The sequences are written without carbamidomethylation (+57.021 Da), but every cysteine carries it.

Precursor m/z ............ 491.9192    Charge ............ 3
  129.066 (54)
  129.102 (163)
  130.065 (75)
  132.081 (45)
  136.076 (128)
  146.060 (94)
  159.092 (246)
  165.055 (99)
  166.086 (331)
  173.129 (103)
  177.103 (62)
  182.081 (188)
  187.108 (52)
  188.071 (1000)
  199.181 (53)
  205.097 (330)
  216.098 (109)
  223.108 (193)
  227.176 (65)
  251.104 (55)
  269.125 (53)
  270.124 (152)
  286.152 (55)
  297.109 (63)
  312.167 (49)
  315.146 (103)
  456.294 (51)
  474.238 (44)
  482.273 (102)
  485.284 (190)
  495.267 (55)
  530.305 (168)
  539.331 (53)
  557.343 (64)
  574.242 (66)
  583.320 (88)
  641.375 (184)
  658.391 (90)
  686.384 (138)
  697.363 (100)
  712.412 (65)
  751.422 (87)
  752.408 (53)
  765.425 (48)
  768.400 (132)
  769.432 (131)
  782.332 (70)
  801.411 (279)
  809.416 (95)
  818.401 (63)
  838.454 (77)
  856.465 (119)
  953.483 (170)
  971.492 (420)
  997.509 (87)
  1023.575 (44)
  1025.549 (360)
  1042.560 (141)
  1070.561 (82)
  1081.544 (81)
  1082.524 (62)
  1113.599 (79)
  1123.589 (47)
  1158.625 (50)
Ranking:
1. ERAGVKQSDVAQW (high)
Mods: none | Chemical formula: C63H100N20O21 | Matched intensity: 29% | Bonds covered: 7 of 12 | Taxon: Caenorhabditis elegans | Measured neutral mass: 1472.736 Da | Order not shown by the fragments: E1-R2, A3-K6, A11-Q12
Matched peaks: b9 at 971.492, y1 at 205.097, imm. W at 159.092, b6 at 641.375, b9-H2O at 953.483, a10 at 1042.560, b7 at 769.432, b8 at 856.465, y2-H2O at 315.146, b7-H2O at 751.422, b10 at 1070.561, b8-H2O at 838.454, b2 at 286.152, b5-H2O at 495.267, b2-NH3 at 269.125, b7-NH3 at 752.408, b11-H2O at 1123.589

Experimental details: The material is from Caenorhabditis elegans. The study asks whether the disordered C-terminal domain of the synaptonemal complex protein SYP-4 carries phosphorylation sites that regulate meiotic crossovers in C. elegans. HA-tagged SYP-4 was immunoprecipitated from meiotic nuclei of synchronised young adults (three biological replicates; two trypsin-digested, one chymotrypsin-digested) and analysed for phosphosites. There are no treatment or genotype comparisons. The sample: strain: syp-4::ha(ie29); gfp::cosa-1(meIs8); genotype: HA-tagged SYP-4, GFP-tagged COSA-1; material: meiotic nuclei from germline; time: young adult (48 hours after L1); medium: peptone-enriched nematode growth medium with E. coli OP50; treatment: bait: anti-HA antibody (SYP-4::HA); extract: anti-HA immunoprecipitation, in-gel digestion. Proteins were cut into peptides with chymotrypsin.